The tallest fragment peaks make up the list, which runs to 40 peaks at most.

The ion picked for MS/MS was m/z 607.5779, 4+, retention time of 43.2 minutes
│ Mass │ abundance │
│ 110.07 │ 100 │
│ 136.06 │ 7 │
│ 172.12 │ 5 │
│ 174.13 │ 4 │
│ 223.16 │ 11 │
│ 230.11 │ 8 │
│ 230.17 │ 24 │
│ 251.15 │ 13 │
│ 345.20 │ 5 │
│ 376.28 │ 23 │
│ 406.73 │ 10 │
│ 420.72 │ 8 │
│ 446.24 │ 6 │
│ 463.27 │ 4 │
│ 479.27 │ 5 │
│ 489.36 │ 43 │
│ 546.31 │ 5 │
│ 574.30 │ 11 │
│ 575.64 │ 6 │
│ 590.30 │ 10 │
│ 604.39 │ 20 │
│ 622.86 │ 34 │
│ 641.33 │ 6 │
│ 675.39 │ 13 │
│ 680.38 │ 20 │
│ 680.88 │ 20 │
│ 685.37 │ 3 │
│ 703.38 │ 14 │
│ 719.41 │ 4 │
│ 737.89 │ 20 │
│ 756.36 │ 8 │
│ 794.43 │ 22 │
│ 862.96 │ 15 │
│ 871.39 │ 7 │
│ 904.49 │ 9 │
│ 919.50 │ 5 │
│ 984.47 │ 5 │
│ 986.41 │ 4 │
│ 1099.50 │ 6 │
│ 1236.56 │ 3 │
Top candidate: none found

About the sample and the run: Source organism: Mus musculus. Sample details: strain: C57BL/6 background; material: tibialis anterior muscle; health: mixed: healthy and Duchenne muscular dystrophy models; time: 80 weeks of age; multiplexed genotypes: wild type, mdx, mdx52 (3 mice each); fraction: IEF fraction 26. Proteolysis: trypsin. The peptide ions were fragmented by HCD; the mass spectrometer was Q Exactive.